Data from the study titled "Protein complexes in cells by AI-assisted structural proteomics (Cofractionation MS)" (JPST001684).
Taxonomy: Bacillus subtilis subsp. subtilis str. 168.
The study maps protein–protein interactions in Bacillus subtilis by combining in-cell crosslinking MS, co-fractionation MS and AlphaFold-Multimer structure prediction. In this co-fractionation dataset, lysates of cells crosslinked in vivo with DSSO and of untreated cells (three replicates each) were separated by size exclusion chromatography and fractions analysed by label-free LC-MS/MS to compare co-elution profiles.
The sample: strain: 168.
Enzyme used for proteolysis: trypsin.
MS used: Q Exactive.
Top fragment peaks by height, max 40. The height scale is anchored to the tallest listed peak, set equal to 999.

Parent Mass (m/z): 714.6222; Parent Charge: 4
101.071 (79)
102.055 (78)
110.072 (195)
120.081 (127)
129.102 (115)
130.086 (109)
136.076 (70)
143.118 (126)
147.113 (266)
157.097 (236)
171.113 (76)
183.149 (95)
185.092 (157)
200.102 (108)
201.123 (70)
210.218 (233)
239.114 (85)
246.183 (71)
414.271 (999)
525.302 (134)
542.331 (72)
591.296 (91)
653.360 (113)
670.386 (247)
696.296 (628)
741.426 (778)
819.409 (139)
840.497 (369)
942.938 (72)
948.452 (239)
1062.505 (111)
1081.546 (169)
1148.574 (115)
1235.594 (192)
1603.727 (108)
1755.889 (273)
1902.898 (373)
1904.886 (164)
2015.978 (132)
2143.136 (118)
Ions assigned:
ion	m/z
y_1 +K	147.113
y_4 +PGI	414.271
y_5 +Q	542.331
y_6 +Q	670.386
y_7 +A	741.426
y_8 +V	840.497
b_2 +SP	185.092
b_19	1902.898
b_20 +L	2015.978
y_1-H2O	129.102
y_1-NH3	130.086
y_5-NH3	525.302
y_6-NH3	653.360
b_11-H2O	1062.505
b_19-H2O 2+	942.938
b_23-H2O 2+	1148.574
a_2	157.097
internal GL-CO	143.118
internal GL	171.113
internal AQ	200.102
internal SL	201.123
internal HT	239.114
imm. Q	101.071
imm. E	102.055
imm. H	110.072
imm. F	120.081
Peptide call: SPFGGGVHTPE(+14.02)LHADSLEGLVAQQPGIK, 20% / SPFGGGVHTPELHADSLE(+14.02)GLVAQQPGIK, 10% / SPFGGGVHTPELHAD(+14.02)SLEGLVAQQPGIK, 5% / none of these, 65%
Neutral mass: 2854.460 Da